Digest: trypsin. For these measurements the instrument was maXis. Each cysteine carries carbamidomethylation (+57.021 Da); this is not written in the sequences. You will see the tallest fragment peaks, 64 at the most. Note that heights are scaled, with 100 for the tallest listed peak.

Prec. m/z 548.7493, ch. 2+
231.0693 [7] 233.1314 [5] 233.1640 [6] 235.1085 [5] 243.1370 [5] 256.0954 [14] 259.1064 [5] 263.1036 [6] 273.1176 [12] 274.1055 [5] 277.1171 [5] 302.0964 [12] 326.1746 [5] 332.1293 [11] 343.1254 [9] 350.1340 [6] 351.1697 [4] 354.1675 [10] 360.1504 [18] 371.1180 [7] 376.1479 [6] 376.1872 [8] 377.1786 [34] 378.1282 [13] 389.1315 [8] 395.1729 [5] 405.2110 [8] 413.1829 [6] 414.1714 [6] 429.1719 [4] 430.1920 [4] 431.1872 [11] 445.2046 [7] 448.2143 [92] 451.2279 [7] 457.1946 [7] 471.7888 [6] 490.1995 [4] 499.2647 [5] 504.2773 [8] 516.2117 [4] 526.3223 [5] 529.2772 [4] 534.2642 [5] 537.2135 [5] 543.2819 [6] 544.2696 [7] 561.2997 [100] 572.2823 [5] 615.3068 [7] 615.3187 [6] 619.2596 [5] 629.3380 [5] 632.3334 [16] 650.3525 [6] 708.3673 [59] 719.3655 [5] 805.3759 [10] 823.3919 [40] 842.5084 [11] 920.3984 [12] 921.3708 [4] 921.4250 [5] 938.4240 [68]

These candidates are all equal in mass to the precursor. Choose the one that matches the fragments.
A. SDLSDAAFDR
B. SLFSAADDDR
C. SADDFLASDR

C, namely SADDFLASDR. In terms of matched b and y ions, the counts are 0 for A, 0 for B and 8 for C.

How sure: 99%
Fragment matches: 561.2997 y5 | 448.2143 y4 | 938.4240 y8 | 708.3673 y6 | 823.3919 y7 | 377.1786 y3 | 360.1504 y3-17 | 256.0954 b3-18 | 378.1282 int(DDF) | 273.1176 y2-17 | 302.0964 int(ADD) | 431.1872 y4-17 | 805.3759 y7-18 | 389.1315 b4 | 376.1872 int(DFL) | 371.1180 b4-18 | 544.2696 y5-17 | 263.1036 int(DF) | 274.1055 b3 | 235.1085 int(DF-28)